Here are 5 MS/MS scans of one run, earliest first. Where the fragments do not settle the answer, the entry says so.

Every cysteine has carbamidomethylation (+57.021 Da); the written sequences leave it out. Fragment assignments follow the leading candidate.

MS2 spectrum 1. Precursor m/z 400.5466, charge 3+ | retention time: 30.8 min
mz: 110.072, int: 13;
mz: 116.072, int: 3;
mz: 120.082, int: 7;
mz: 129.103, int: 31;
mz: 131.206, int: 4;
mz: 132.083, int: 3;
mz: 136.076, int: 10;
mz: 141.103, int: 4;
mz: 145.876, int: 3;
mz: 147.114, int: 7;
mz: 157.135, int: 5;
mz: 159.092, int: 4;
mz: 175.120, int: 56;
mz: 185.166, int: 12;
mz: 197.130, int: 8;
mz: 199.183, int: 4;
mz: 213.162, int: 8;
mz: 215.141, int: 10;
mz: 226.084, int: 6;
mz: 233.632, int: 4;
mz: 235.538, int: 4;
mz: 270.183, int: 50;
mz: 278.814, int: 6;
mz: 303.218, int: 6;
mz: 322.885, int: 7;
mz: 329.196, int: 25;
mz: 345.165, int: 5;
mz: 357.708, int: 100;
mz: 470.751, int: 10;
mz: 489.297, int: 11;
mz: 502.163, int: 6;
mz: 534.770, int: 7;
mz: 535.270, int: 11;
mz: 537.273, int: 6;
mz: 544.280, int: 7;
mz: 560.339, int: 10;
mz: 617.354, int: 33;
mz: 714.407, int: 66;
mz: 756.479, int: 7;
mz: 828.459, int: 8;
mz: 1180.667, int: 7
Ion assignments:
175.12 → y1
303.22 → y2
489.30 → y3
560.34 → y4
617.35 → y5
714.41 → y6
357.71 → y6²⁺
828.46 → y7
534.77 → y9-H2O²⁺
535.27 → y9-NH3²⁺
215.14 → a2
159.09 → Imm-W
Shortlist:
  LQ(+0.98)ENPGAWKR (confidence 85%)
  LQEN(+0.98)PGAWKR (confidence 15%)
Calculated monoisotopic mass: 1198.6095 Da | Bonds covered: 7 of 9 | Measured neutral mass: 1198.618 Da

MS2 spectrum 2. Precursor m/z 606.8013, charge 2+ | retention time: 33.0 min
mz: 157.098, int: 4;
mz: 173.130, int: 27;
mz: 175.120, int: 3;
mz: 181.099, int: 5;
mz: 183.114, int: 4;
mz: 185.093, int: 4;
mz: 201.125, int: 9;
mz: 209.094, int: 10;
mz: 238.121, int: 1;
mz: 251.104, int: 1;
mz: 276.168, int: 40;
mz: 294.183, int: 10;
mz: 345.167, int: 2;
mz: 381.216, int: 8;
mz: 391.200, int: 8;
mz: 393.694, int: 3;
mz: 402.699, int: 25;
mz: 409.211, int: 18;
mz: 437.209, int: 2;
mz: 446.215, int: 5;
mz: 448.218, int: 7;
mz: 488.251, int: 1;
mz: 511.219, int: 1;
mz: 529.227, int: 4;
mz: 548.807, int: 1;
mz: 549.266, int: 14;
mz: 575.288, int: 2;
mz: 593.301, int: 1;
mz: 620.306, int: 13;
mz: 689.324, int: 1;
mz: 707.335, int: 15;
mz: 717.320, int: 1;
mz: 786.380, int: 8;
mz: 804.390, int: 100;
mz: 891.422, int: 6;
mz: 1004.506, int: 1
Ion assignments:
175.12 → y1
276.17 → y2
391.20 → y3
448.22 → y4
549.27 → y5
620.31 → y6
707.34 → y7
804.39 → y8
402.70 → y8²⁺
891.42 → y9
446.22 → y9²⁺
1004.51 → y10
209.09 → b2
409.21 → b4
593.30 → b6
689.32 → y7-H2O
345.17 → y7-H2O²⁺
786.38 → y8-H2O
393.69 → y8-H2O²⁺
437.21 → y9-H2O²⁺
488.25 → b5-H2O
575.29 → b6-H2O
181.10 → a2
294.18 → a3
381.22 → a4
157.10 → int. SP-CO
173.13 → int. LS-CO
183.11 → int. LS-H2O
185.09 → int. SP
201.13 → int. LS
529.23 → int. PSATGD
Shortlist:
  (-17.03)-QPLSPSATGDTR (confidence 99%)
Calculated monoisotopic mass: 1211.5782 Da | Bonds covered: 10 of 11 | Measured neutral mass: 1211.588 Da

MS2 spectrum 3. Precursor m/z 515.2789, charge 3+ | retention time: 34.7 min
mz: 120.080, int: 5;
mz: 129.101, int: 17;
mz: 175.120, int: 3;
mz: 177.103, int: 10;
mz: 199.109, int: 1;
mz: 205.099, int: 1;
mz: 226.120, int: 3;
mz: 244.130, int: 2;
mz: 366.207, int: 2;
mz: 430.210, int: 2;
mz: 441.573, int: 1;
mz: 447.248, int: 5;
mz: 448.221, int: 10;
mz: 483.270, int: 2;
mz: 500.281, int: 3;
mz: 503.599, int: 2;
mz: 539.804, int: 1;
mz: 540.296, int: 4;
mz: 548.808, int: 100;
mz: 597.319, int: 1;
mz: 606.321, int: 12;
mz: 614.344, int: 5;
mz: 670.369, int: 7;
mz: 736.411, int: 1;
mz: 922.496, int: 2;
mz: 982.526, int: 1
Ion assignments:
175.12 → y1
614.34 → y5
500.28 → y9²⁺
548.81 → y10²⁺
606.32 → y11²⁺
670.37 → y12²⁺
447.25 → y12³⁺
205.10 → b2
448.22 → b4
597.32 → y5-NH3
982.53 → y9-NH3
539.80 → y10-H2O²⁺
540.30 → y10-NH3²⁺
430.21 → b4-H2O
177.10 → a2
226.12 → int. PGA
244.13 → int. KD
483.27 → int. PGATR
120.08 → Imm-F
Shortlist:
  GFKDPGATRPGVWR (confidence 90%)
Calculated monoisotopic mass: 1542.8055 Da | Bonds covered: 6 of 13 | Measured neutral mass: 1542.815 Da

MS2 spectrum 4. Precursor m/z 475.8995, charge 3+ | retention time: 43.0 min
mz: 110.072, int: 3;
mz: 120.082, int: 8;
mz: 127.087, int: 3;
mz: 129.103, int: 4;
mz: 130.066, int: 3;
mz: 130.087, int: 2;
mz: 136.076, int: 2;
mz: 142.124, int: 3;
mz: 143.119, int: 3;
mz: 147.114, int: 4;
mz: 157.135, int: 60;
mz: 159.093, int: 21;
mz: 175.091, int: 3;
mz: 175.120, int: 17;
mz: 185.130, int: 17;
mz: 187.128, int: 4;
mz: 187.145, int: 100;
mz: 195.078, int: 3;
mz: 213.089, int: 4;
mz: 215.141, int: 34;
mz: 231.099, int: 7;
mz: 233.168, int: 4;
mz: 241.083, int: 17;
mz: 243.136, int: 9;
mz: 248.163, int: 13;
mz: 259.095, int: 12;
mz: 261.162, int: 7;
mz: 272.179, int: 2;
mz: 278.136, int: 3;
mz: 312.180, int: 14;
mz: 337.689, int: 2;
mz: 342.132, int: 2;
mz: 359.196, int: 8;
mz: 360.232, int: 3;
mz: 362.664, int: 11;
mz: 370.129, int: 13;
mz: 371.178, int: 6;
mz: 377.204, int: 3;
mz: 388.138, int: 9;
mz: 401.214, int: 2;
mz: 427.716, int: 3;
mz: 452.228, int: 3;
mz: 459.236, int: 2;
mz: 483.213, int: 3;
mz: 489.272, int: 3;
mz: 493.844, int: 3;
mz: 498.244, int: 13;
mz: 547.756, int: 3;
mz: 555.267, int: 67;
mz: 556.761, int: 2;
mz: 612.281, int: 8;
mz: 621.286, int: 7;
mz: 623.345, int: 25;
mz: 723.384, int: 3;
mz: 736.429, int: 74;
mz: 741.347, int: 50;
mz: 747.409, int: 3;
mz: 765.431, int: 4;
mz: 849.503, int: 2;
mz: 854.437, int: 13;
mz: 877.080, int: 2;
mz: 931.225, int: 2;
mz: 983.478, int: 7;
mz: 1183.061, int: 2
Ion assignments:
175.12 → y1
312.18 → y2
498.24 → y4
555.27 → y5
278.14 → y5²⁺
741.35 → y6
371.18 → y6²⁺
854.44 → y7
427.72 → y7²⁺
983.48 → y8
556.76 → y9²⁺
621.29 → y10²⁺
185.13 → b2
362.66 → y6-NH3²⁺
547.76 → y9-H2O²⁺
612.28 → y10-H2O²⁺
157.14 → a2
215.14 → int. LQ(+0.98)-CO
231.10 → int. Q(+0.98)E-CO
241.08 → int. Q(+0.98)E-H2O
243.14 → int. LQ(+0.98)
259.10 → int. Q(+0.98)E
370.13 → int. Q(+0.98)EE-H2O
388.14 → int. Q(+0.98)EE
110.07 → Imm-H
159.09 → Imm-W
Shortlist:
  ALQ(+0.98)EELWGGEHR (confidence 99%)
Calculated monoisotopic mass: 1424.6684 Da | Bonds covered: 9 of 11 | Measured neutral mass: 1424.677 Da

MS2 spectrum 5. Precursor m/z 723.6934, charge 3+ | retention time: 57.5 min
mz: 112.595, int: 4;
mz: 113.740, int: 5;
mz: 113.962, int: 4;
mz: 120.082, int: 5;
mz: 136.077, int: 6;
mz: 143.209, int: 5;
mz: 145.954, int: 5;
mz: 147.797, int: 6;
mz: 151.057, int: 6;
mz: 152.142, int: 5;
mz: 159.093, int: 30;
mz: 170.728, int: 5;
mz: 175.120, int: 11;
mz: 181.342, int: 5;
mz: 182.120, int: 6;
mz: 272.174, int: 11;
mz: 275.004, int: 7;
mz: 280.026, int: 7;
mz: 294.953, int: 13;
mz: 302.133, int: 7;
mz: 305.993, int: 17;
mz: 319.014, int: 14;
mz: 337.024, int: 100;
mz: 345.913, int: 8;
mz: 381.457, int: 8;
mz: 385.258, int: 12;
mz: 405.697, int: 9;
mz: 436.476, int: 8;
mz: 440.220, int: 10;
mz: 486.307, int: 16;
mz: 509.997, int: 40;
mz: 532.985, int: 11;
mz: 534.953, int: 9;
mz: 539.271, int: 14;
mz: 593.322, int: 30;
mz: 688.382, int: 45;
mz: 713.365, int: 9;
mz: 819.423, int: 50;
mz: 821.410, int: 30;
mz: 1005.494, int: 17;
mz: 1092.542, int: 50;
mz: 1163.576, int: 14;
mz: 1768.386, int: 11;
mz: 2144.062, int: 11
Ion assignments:
175.12 → y1
272.17 → y2
385.26 → y3
486.31 → y4
819.42 → y6
1005.49 → y7
1092.54 → y8
1163.58 → y9
593.32 → b6
821.41 → b8
539.27 → b11²⁺
159.09 → Imm-W
Shortlist:
  RPQGPGPMGQASWM(+15.99)WTLPR (confidence 75%)
  RPQGPGPMGQASWMW(+15.99)TLPR (confidence 25%)
Measured neutral mass: 2168.058 Da

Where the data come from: Taxon: Homo sapiens. The digesting enzyme was trypsin. Frag. method: HCD.